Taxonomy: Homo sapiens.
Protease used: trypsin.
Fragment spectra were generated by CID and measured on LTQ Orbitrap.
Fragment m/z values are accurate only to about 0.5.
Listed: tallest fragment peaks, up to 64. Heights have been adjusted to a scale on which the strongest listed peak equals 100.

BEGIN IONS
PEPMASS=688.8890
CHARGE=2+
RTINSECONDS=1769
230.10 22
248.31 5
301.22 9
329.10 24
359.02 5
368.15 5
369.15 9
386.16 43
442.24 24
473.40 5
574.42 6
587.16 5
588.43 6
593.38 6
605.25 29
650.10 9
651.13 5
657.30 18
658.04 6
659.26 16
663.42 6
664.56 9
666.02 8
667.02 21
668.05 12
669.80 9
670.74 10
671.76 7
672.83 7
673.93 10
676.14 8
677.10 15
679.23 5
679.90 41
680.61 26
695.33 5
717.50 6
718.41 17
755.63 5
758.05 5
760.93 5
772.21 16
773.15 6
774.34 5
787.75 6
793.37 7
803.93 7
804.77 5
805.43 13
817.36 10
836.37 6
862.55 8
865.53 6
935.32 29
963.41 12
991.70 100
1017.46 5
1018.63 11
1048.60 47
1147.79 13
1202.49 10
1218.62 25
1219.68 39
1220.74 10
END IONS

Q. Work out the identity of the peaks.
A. 386.16 [y3 +PNR]; 659.26 [y6 +SGE]; 772.21 [y7 +L]; 935.32 [y8 +Y]; 1048.60 [y9 +L]; 329.10 [b1 +[+229.1629]-V]; 442.24 [b2 +L]; 605.25 [b3 +Y]; 718.41 [b4 +L]; 805.43 [b5 +S]; 862.55 [b6 +G]; 991.70 [b7 +E]; 1202.49 [b9 +PN]; 368.15 [y3-18]; 369.15 [y3-17]; 587.16 [b3-18]; 301.22 [a1]; 679.90 [precursor-18^2+]; 773.15 [y7 isotope]

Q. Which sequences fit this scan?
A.
1. [+229.1629]-VLYLSGEPNR, 99%

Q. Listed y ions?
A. y3, y6, y7, y8 and y9.

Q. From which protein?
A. Methylenetetrahydrofolate reductase (NADPH) (MTHFR, P42898), residues 436 to 445.